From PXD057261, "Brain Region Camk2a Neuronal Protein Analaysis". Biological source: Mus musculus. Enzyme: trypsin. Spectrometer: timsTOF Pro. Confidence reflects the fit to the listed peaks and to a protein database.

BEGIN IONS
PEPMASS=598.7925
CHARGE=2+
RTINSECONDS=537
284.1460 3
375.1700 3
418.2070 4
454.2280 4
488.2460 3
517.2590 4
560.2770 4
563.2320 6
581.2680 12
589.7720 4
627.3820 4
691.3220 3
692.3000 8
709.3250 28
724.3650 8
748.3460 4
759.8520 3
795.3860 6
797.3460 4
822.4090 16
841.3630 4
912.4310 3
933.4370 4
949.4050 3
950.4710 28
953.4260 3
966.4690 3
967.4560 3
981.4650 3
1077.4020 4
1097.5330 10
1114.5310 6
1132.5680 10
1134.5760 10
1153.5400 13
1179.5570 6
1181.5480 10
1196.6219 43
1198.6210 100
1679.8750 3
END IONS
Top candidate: VM[Oxidation]QLQYENR
Probability: 0.99
Could also be: none found
Modifications: oxidation on M2 | Theoretical neutral mass: 1195.5656 Da | Error: +4.1 ppm | Protein match: Microtubule cross-linking factor 3 (Mtcl3, Q6NZL0) | Neutral mass: 1195.570 Da | Stretches of unproven order: V1-M2, E7-R9
Peak annotations: b3+ (375.1700), y3+ (418.2070), y4+ (581.2680), y5-H2O+ (691.3220), y5-NH3+ (692.3000), y5+ (709.3250), y6+ (822.4090), y7-NH3+ (933.4370), y7+ (950.4710)